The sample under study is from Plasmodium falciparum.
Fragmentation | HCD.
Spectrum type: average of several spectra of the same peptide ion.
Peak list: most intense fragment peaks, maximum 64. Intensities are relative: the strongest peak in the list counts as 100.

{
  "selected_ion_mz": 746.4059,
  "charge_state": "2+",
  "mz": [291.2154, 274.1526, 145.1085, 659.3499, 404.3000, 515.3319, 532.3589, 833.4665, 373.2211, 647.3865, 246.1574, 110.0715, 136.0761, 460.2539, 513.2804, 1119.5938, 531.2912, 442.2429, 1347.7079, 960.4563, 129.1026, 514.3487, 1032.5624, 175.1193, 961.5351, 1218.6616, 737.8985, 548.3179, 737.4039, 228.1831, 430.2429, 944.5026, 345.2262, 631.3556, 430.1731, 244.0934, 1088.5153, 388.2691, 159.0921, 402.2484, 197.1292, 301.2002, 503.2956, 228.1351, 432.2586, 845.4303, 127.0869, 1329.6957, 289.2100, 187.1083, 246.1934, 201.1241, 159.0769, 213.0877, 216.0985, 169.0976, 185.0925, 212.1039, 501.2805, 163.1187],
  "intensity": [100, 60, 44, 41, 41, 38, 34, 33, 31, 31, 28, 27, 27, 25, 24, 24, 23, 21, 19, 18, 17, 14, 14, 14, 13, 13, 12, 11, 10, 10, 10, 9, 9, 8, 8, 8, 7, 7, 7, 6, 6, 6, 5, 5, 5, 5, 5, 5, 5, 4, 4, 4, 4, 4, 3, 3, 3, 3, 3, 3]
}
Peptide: [iTRAQ4plex]-EVSAQWDQLK[iTRAQ4plex]
Certainty: 99%
PTMs: an iTRAQ 4-plex tag on the N-terminus and an iTRAQ 4-plex tag on K10
Order not fixed by the main ion series: none
Fragment annotation: 145.11 (whole tag); 159.08 (internal SA); 159.09 (immonium W); 169.10 (internal VS-H2O); 187.11 (internal VS); 216.10 (internal DQ-CO); 244.09 (internal DQ); 246.16 (a1); 274.15 (b1); 291.22 (y1); 345.23 (a2); 373.22 (b2); 404.30 (y2); 430.17 (internal QWD); 432.26 (a3); 442.24 (b3-H2O); 460.25 (b3); 503.30 (a4); 513.28 (b4-H2O); 514.35 (y3-H2O); 515.33 (y3-NH3); 531.29 (b4); 532.36 (y3); 631.36 (a5); 647.39 (y4); 659.35 (b5); 737.40 (precursor-H2O^2+); 737.90 (precursor-NH3^2+); 833.47 (y5); 845.43 (b6); 944.50 (y6-NH3); 960.46 (b7); 1032.56 (y7); 1088.52 (b8); 1119.59 (y8); 1218.66 (y9)